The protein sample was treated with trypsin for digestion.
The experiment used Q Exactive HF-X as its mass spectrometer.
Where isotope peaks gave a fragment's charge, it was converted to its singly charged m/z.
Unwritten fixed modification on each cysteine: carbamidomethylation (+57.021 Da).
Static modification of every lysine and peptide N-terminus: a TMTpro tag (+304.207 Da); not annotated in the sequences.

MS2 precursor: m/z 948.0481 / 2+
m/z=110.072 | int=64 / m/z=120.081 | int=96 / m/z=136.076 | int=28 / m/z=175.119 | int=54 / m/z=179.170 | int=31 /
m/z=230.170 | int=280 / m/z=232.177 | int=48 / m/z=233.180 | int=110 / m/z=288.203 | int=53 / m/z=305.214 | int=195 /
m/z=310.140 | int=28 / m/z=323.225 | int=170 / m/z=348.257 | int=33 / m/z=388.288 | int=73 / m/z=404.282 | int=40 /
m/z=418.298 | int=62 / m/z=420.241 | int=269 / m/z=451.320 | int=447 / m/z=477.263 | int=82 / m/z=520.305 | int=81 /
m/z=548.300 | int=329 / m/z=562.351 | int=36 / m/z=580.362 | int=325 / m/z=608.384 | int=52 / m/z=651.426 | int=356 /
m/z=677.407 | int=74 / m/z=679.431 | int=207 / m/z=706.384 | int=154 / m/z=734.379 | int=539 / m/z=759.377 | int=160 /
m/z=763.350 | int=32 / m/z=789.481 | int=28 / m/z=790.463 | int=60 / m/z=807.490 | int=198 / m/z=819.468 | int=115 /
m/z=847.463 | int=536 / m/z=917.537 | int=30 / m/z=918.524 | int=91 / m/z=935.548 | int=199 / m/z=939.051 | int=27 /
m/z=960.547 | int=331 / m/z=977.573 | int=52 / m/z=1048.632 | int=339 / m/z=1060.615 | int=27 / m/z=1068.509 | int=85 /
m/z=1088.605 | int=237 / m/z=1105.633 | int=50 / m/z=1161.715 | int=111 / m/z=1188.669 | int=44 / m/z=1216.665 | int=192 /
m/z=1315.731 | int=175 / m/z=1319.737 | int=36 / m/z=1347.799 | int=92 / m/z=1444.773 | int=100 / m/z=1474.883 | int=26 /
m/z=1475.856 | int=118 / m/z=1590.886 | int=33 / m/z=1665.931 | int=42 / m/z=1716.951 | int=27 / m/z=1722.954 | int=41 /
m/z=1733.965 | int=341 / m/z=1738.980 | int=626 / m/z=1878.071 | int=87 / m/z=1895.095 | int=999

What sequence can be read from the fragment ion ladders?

The precursor, m/z 948.0481 with charge state 2+, has neutral mass 1894.082 Da.

From a start of water plus a proton (19.018), the y ions read from the C-terminal end:
y1 451.320: +432.302 = K(+304.21)
y2 580.362: +129.042 = E
y3 679.431: +99.069 = V
y4 807.490: +128.059 = Q
y5 935.548: +128.058 = Q
y6 1048.632: +113.084 = L/I
y7 1161.715: +113.083 = L/I
y8 1347.799: +186.084 = W
y(n) 1475.856: +128.057 = a gap (could be Q, or A + G, in either order)
MH+ - last y ion: 419.23 = D with the terminal +304.21

b ladder from the N-terminus, baseline proton = 1.007:
b1 420.241: +419.234 = D with the terminal +304.21
b2 477.263: +57.022 = G
b3 548.300: +71.037 = A
b4 734.379: +186.079 = W
b5 847.463: +113.084 = L/I
b6 960.547: +113.084 = L/I
b7 1088.605: +128.058 = Q
b8 1216.665: +128.060 = Q
b9 1315.731: +99.066 = V
b10 1444.773: +129.042 = E
Remaining mass between the last b ion and MH+ - H2O: 432.31 = K(+304.21)

The spectrum matches DGAWILQQVEK, whose calculated mass is 1894.081 Da. The ladders do not distinguish L from I.

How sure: 0.99
Fragment matches: 305.214 cleaved tag; 420.241 b1; 451.320 y1; 477.263 b2; 520.305 a3; 548.300 b3; 562.351 y2-H2O; 580.362 y2; 679.431 y3; 706.384 a4; 734.379 b4; 789.481 y4-H2O; 790.463 y4-NH3; 807.490 y4; 819.468 a5; 847.463 b5; 917.537 y5-H2O; 918.524 y5-NH3; 935.548 y5; 939.051 p-H2O^2; 960.547 b6; 1048.632 y6; 1060.615 a7; 1088.605 b7; 1161.715 y7; 1188.669 a8; 1216.665 b8; 1315.731 b9; 1347.799 y8; 1444.773 b10; 1475.856 y10; 1895.095 p